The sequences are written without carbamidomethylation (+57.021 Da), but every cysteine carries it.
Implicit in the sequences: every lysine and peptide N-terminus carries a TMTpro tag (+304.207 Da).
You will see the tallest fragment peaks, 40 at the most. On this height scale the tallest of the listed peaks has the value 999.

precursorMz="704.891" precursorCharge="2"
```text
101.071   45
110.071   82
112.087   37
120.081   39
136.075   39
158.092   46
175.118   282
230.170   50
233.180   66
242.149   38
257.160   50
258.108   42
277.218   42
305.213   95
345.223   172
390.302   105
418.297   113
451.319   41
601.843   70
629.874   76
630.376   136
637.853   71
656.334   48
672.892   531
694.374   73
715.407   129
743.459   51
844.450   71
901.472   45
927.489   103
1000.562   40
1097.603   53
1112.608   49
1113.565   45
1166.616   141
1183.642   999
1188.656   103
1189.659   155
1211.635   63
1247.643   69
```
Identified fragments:
| m/z | ion |
|---|---|
| 175.118 | y1 |
| 345.223 | y3 |
| 715.407 | y6 |
| 844.450 | y7 |
| 418.297 | b1 |
| 694.374 | b3 |
| 158.092 | y1-NH3 |
| 257.160 | y2-NH3 |
| 927.489 | y8-CH4SO |
| 630.376 | b3-CH4SO |
| 743.459 | b4-CH4SO |
| 1000.562 | b6-CH4SO |
| 390.302 | a1 |
| 672.892 | precursor-CH4SO²⁺ |
| 101.071 | imm(Q) |
| 112.087 | imm(R-NH3) |
| 305.213 | intact tag |
Putative peptide: LM(+15.99)ELQEAVR
Est. probability: 99%
Mods: oxidation on M2 | Share of listed intensity explained: 46% | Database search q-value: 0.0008 | Precursor neutral mass: 1407.767 Da | Order not shown by the fragments: L4-E6, A7-V8

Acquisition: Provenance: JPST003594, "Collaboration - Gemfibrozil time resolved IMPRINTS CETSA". Material from Homo sapiens was analysed. PC3 cells treated with gemfibrozil or DMSO, heat-challenged at several temperatures, soluble proteins digested, TMT16 labelled and pooled per temperature, fractionated offline, analysed on a Q Exactive. Sample details: strain: PC3; fraction: 7. For digestion, trypsin was used. Instrument used: Q Exactive. Fragmentation used: HCD.